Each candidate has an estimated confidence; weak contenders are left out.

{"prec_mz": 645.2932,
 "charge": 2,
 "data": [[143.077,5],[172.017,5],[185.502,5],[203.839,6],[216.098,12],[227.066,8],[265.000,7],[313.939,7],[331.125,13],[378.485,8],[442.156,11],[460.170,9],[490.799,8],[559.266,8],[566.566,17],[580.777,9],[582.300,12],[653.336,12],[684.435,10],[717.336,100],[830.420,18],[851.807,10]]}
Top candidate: EDSQLASM[Oxidation]QHK, 0.90
Precursor error: +0.1 ppm; Bonds covered: 4 of 10; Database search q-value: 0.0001; Protein match: Microtubule-associated protein 4 (Map4, P27546); Observed mass: 1288.572 Da; Order not shown by the fragments: D2-Q4, A6-S7, M8-K11
Labelled peaks: 216.098 int. SQ, 227.066 b(2)-H2O, 331.125 int. DSQ, 442.156 b(4)-H2O, 460.170 b(4), 559.266 y(4), 580.777 y(10)^2+, 582.300 y(5)-CH4SO, 653.336 y(6)-CH4SO, 717.336 y(6), 830.420 y(7)

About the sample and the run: The sample originates from Mus musculus. Desthiobiotinylated in vitro transcribed RNA probes on streptavidin beads incubated with differentiated CAD or N2a cell lysate; eluates TCA-precipitated, microwave-assisted trypsin digestion; nanoAcquity UPLC with Q Exactive, HCD; MaxQuant label-free. Recorded for this sample: material: RNA pull-down eluate from differentiated neuronal cell lysate; extract: desthiobiotinylated RNA affinity purification. The peptides come from proteins digested with trypsin. Instrument: Q Exactive HF. Where isotope peaks gave a fragment's charge, it was converted to its singly charged m/z.